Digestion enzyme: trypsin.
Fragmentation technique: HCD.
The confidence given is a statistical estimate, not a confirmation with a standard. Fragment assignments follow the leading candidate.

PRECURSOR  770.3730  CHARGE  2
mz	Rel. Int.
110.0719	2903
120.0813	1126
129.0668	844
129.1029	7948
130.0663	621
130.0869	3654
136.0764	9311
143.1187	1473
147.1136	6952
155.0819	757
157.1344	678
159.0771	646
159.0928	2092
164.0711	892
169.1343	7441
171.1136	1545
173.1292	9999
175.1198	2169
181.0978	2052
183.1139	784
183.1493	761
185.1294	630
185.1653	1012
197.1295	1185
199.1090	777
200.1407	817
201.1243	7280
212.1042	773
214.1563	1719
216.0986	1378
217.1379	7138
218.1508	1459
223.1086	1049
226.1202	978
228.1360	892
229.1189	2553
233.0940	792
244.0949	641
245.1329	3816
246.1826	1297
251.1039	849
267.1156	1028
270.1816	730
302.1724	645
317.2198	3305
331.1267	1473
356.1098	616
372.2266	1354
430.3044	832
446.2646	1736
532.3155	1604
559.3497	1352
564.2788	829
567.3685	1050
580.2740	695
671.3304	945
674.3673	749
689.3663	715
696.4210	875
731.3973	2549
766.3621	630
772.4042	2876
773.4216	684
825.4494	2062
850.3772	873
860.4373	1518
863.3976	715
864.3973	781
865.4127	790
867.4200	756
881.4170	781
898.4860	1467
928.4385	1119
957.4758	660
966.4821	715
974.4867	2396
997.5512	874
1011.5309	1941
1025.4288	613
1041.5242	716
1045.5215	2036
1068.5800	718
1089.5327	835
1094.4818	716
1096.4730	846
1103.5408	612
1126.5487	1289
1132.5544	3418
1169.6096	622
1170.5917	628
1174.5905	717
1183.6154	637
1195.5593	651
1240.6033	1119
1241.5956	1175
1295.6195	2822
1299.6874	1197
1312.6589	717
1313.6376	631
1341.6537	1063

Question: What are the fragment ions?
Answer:
y1 +K	147.1136
y3 +GI	317.2198
y4 +E	446.2646
y5 +I	559.3497
y7 +GD	731.3973
y8 +E	860.4373
y9 +N	974.4867
y10 +A	1045.5215
y11 +S	1132.5544
y12 +Y	1295.6195
b2 +LM	245.1329
b10	1094.4818
y1-18	129.1029
y1-17	130.0869
a2	217.1379
immonium Y	136.0764

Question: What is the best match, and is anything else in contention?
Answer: LMYSANEGDIEGIK - 99%

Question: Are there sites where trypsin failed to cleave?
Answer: No missed sites.

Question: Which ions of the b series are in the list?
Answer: b2 and b10.

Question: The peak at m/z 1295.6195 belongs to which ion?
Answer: m/z 1295.6195 is y12: the last 12 residues (YSANEGDIEGIK), charge 1+.

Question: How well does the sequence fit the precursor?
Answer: Calculation gives m/z 770.3716, hence an error of +1.8 ppm.